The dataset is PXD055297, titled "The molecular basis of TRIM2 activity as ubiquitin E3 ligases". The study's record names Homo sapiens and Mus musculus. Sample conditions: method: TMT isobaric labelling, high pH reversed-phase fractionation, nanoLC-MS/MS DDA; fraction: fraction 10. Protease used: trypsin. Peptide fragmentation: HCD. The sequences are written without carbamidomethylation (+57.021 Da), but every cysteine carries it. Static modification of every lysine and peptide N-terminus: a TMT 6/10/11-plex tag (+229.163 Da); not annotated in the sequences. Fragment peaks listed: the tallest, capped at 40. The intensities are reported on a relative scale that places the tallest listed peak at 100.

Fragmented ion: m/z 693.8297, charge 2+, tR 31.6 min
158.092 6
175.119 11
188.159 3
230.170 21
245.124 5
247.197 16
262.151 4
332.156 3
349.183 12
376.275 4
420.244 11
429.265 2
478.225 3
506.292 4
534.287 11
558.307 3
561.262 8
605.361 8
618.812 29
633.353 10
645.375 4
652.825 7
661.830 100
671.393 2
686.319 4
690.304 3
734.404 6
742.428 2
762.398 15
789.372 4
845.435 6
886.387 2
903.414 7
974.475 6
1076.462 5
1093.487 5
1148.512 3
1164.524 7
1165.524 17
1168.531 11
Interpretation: W(kyn)NVEM(ox)ESSR 0.90
Modified residues: oxidation to kynurenine on W1 and oxidation on M5 | Theoretical neutral mass: 1385.6448 Da | Error: +0.0 ppm | Explained intensity: 67% | Order taken from the database: none
Assignments:
158.092 6 y1-NH3
175.119 11 y1
188.159 3 unknown
230.170 21 cleaved tag
245.124 5 y2-NH3
247.197 16 unknown
262.151 4 y2
332.156 3 y3-NH3
349.183 12 y3
376.275 4 unknown
420.244 11 b1
429.265 2 unknown
478.225 3 y4
506.292 4 a2
534.287 11 b2
558.307 3 unknown
561.262 8 y5-CH4SO
605.361 8 a3
618.812 29 unknown
633.353 10 b3
645.375 4 unknown
652.825 7 unknown
661.830 100 prec-CH4SO^2
671.393 2 unknown
686.319 4 unknown
690.304 3 y6-CH4SO
734.404 6 a4
742.428 2 unknown
762.398 15 b4
789.372 4 y7-CH4SO
845.435 6 b5-CH4SO
886.387 2 unknown
903.414 7 y8-CH4SO
974.475 6 b6-CH4SO
1076.462 5 unknown
1093.487 5 unknown
1148.512 3 unknown
1164.524 7 unknown
1165.524 17 unknown
1168.531 11 unknown